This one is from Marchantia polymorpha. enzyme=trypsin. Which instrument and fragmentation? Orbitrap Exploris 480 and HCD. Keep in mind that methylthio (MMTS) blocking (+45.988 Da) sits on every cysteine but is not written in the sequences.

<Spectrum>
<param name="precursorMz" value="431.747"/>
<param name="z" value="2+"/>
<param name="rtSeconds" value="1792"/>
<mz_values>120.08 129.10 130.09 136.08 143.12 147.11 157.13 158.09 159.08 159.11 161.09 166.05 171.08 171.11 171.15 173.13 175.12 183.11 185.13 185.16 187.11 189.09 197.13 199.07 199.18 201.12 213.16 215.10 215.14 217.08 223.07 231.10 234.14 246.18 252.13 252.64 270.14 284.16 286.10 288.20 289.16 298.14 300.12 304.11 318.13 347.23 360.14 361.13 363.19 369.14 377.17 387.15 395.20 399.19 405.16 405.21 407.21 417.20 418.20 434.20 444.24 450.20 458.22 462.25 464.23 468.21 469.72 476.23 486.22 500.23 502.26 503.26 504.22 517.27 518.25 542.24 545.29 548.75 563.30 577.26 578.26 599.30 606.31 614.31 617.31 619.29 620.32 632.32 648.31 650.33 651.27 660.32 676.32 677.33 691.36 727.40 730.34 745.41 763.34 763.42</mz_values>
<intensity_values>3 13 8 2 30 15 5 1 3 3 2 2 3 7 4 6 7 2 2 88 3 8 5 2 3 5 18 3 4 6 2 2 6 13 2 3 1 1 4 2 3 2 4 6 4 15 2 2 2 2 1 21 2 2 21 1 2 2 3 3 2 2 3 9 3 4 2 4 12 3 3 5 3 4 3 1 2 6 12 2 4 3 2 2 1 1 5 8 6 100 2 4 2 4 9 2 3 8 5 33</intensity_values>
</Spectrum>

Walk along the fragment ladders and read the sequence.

The precursor at m/z 431.747 with charge 2+ has a neutral mass of 861.479 Da.

Starting from water plus a proton (19.018), the y series reads from the C-terminus:
y1 147.11: +128.09 = K
y2 246.18: +99.07 = V
y3 347.23: +101.05 = T
y4 462.25: +115.02 = D
y5 563.30: +101.05 = T
y6 650.33: +87.03 = S
y7 763.42: +113.09 = L/I
The last y ion falls 99.07 short of MH+, which corresponds to V

b-ion series, N-terminus onward, starting at 1.007 (a proton):
b2 213.16: +212.15 = possibly L/I + V
b 617.31: +404.15 = a gap that this step does not resolve
From the last b ion up to MH+ less water: 227.17 = possibly K + V

The spectrum is assigned to VLSTDTVK, calculated mass 861.481 Da. Caveat: nothing in these steps tells L from I.

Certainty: high
Annotation: 129.10 = y1-H2O | 130.09 = y1-NH3 | 147.11 = y1 | 161.09 = int(ST-CO) | 171.08 = int(ST-H2O) | 173.13 = int(LS-CO) | 183.11 = int(LS-H2O) | 185.16 = a2 | 189.09 = int(ST) | 199.07 = int(TD-H2O) | 201.12 = int(LS) | 213.16 = b2 | 217.08 = int(TD) | 246.18 = y2 | 286.10 = int(STD-H2O) | 300.12 = int(TDT-H2O) | 304.11 = int(STD) | 318.13 = int(TDT) | 347.23 = y3 | 405.16 = int(STDT) | 417.20 = int(LSTD) | 444.24 = y4-H2O | 462.25 = y4 | 545.29 = y5-H2O | 563.30 = y5 | 599.30 = b6-H2O | 617.31 = b6 | 632.32 = y6-H2O | 650.33 = y6 | 745.41 = y7-H2O | 763.42 = y7